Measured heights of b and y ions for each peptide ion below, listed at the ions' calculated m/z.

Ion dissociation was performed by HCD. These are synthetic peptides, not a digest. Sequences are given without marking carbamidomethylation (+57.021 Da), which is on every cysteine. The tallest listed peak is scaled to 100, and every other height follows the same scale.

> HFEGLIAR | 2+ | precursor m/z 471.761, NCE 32
805.457 100 [y7]
658.388 98 [y6]
285.135 73 [b2]
529.346 44 [y5]
175.119 25 [y1]
584.283 7 [b5]
246.156 5 [y2]
359.240 5 [y3]
414.177 4 [b3]
697.367 3 [b6]
471.199 2 [b4]
768.404 1 [b7]
403.232 1 [y7²⁺]
349.187 1 [b6²⁺]

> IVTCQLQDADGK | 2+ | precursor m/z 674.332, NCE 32
1135.505 100 [y10]
213.160 61 [b2]
746.368 54 [y7]
633.284 40 [y6]
505.225 39 [y5]
874.427 36 [y8]
204.134 35 [y2]
1034.457 35 [y9]
390.198 23 [y4]
319.161 18 [y3]
517.732 14 [y9²⁺]
568.256 12 [y10²⁺]
314.207 11 [b3]
1234.573 10 [y11]
147.113 6 [y1]
602.297 6 [b5]
715.381 2 [b6]
474.238 2 [b4]
617.790 2 [y11²⁺]
437.717 1 [y8²⁺]
958.466 1 [b8]

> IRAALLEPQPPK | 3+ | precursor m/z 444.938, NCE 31
341.218 100 [y3]
525.351 63 [b5]
638.435 43 [b6]
566.330 32 [y5]
283.668 17 [y5²⁺]
767.477 16 [b7]
412.267 14 [b4]
244.166 13 [y2]
147.113 8 [y1]
695.372 5 [y6]
270.192 2 [b2]
469.277 2 [y4]
808.456 1 [y7]
171.113 1 [y3²⁺]
263.179 1 [b5²⁺]
319.721 1 [b6²⁺]
206.637 1 [b4²⁺]

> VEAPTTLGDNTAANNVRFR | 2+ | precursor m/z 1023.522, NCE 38
581.807 100 [y10²⁺]
229.118 46 [b2]
909.466 39 [y17²⁺]
873.948 30 [y16²⁺]
300.155 27 [b3]
175.119 27 [y1]
322.187 16 [y2]
1162.608 15 [y10]
1334.656 8 [y12]
876.480 6 [y7]
947.517 6 [y8]
774.898 6 [y14²⁺]
724.374 6 [y13²⁺]
805.443 5 [y6]
639.321 5 [y11²⁺]
691.400 4 [y5]
524.786 4 [y9²⁺]
1048.565 4 [y9]
667.832 4 [y12²⁺]
973.988 3 [y18²⁺]
498.256 3 [b5]
825.421 3 [y15²⁺]
478.288 3 [y3]
577.357 2 [y4]
884.436 2 [b9]
599.304 1 [b6]
712.388 1 [b7]
397.208 1 [b4]